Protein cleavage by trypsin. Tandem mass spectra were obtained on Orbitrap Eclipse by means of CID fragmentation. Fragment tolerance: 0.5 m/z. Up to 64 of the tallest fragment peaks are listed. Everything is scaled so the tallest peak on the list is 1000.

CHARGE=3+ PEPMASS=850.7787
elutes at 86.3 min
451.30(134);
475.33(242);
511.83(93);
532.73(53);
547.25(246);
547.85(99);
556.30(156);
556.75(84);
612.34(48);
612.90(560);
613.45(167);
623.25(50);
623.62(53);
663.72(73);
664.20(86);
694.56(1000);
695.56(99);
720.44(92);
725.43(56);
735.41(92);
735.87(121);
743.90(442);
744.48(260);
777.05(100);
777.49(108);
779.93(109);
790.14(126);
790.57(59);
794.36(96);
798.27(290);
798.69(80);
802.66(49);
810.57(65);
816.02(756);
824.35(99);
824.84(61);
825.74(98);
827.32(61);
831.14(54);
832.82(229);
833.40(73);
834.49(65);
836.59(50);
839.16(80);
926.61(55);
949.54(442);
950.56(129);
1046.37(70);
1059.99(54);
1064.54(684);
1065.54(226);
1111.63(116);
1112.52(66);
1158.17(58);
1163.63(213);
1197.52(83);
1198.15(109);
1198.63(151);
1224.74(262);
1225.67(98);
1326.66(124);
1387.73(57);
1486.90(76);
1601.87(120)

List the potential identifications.
(+304.21)-GSYLLDSAIYVDPDNGDK(+304.21) - high

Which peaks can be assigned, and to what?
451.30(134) y1+;
475.33(242) y6++;
511.83(93) ?;
532.73(53) y7++;
547.25(246) ?;
547.85(99) ?;
556.30(156) b8++;
556.75(84) ?;
612.34(48) b3+;
612.90(560) b9++;
613.45(167) ?;
623.25(50) y3+;
623.62(53) ?;
663.72(73) ?;
664.20(86) y9++;
694.56(1000) b10++;
695.56(99) ?;
720.44(92) y10++ or y4-NH3+;
725.43(56) b4+;
735.41(92) ?;
735.87(121) ?;
743.90(442) b11++;
744.48(260) ?;
777.05(100) ?;
777.49(108) ?;
779.93(109) ?;
790.14(126) ?;
790.57(59) y12-H2O++;
794.36(96) ?;
798.27(290) ?;
798.69(80) ?;
802.66(49) ?;
810.57(65) a5+;
816.02(756) ?;
824.35(99) ?;
824.84(61) ?;
825.74(98) ?;
827.32(61) ?;
831.14(54) ?;
832.82(229) ?;
833.40(73) ?;
834.49(65) ?;
836.59(50) ?;
839.16(80) ?;
926.61(55) ?;
949.54(442) y6+;
950.56(129) y6+ M+1;
1046.37(70) ?;
1059.99(54) ?;
1064.54(684) y7+;
1065.54(226) y7+ M+1;
1111.63(116) b8+;
1112.52(66) b8+ M+1;
1158.17(58) ?;
1163.63(213) y8+;
1197.52(83) ?;
1198.15(109) ?;
1198.63(151) ?;
1224.74(262) b9+;
1225.67(98) b9+ M+1;
1326.66(124) y9+;
1387.73(57) b10+;
1486.90(76) b11+;
1601.87(120) b12+

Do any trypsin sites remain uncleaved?
None present.

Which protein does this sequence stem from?
Peptidase S8/S53 domain-containing protein (KY5_3092, A0A291Q8I4), residues 675 to 692.